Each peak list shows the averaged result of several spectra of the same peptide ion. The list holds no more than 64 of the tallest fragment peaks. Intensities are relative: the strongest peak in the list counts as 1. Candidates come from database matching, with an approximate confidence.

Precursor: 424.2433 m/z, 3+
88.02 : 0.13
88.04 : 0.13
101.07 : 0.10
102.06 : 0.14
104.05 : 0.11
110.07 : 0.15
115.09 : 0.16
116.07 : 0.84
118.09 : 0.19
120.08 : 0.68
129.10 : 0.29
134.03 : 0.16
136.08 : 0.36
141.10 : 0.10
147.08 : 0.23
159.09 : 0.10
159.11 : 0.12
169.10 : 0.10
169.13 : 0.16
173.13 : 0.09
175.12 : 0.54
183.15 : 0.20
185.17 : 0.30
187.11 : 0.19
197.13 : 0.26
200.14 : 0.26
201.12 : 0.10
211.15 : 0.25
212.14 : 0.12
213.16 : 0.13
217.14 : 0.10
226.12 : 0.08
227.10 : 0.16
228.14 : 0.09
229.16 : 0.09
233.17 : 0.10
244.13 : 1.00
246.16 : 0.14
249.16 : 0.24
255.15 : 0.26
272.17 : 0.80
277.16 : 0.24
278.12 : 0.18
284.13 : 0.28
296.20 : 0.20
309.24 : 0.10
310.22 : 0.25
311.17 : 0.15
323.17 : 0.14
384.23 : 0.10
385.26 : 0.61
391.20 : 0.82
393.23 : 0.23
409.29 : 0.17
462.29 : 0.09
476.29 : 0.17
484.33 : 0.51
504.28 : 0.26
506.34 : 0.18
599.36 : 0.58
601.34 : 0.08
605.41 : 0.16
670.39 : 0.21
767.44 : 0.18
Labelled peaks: y1 +R 175.12, y2 +P 272.17, y3 +L 385.26, y4 +V 484.33, y5 +D 599.36, y6 +A 670.39, y7 +P 767.44, y7++ 384.23, b2 +LY 277.16, b3 +N 391.20, b4 +L 504.28, b5 +P 601.34, y2-NH3 255.15, a2 249.16, a4 476.29, internal PAD 284.13, internal VLP 310.22, immonium D 88.04, immonium Y 136.08
ID: LYNLPADVLPR (confident, 99%)
PTMs: none
Calculated mass: 1269.7081 Da
Matched intensity: 42%
Cleavages seen: 9 of 10

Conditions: Sample source (organism): Escherichia coli. Method used for fragmentation: HCD.